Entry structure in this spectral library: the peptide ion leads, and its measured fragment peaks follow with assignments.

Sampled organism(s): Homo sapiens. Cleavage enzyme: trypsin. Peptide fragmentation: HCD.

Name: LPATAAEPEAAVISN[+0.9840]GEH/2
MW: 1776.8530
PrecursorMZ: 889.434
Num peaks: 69
110.072 75 Imm-H
129.923 36
156.077 370 y1
166.814 41
169.097 100 internal-PA
178.054 63
183.150 134 a2
193.000 48
210.025 214
211.144 181 b2
226.118 55
239.094 49
252.134 163 internal-PAT-H2O
261.826 40
270.144 190 internal-PAT
282.181 124 b3
285.010 51
298.139 51 internal-AEP
299.061 58
323.171 105
341.182 171 internal-PATA
342.141 133 y3
354.246 51
355.070 91
355.233 50 a4
359.029 142
365.214 55 b4-H2O
369.179 73 internal-AAEP
383.227 98 b4
384.222 51
394.207 64
412.218 196 internal-PATAA
426.271 52 a5
436.257 47 b5-H2O
454.266 75 b5
457.166 57 y4
468.246 167 internal-PEAAV
497.310 93 a6
507.295 47 b6-H2O
523.250 89
525.306 97 b6
526.195 46 y5-H2O
541.263 237 internal-PATAAE
544.200 337 y5
562.773 49 y11++
581.331 58 internal-PEAAVI
626.345 83
636.332 53 b7-H2O
654.347 181 b7
657.287 232 y6
711.399 43
756.352 112 y7
824.392 58
827.384 98 y8
832.896 59 y17++
880.430 60 b9
898.430 108 y9
969.453 57
1106.510 52 y11-H2O
1124.522 999 y11
1124.785 68
1235.549 111 y12-H2O
1253.569 152 y12
1254.591 66
1324.603 261 y13
1395.637 118 y14
1396.608 48
1496.690 77 y15
1567.742 79 y16
Reliability: secure

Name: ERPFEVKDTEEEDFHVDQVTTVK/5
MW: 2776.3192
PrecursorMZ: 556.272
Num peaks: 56
102.055 86 a1
109.524 16
110.072 46 Imm-H
120.081 56 Imm-F
122.681 17
123.989 27
129.103 87 y1-H2O
130.086 38 y1-NH3
131.007 16
136.076 26
147.113 62 y1
163.490 17
170.118 26
173.127 18
175.120 31
178.053 128
192.015 29
192.999 335
207.113 69
210.025 999
212.021 95
215.141 21
235.107 19
246.182 31 y2
248.905 18
269.123 15 b2-NH3
286.151 30 b2
347.226 23 y3
362.039 24
385.814 16
386.709 36 y7-H2O++
430.263 17 y4-H2O
448.279 69 y4
499.300 50
538.291 22
539.230 25
547.317 36
587.315 22 y10++
588.349 31
614.974 19
616.795 17
644.835 19 y11++
659.310 47 b5
695.987 21
699.418 25
701.655 37 b17+++
709.351 21 y12++
740.381 26 b6-H2O
758.386 35 b6
790.428 19 y7
851.512 20
852.495 18
853.361 19
877.409 67
2136.282 18
2847.350 25
Reliability: secure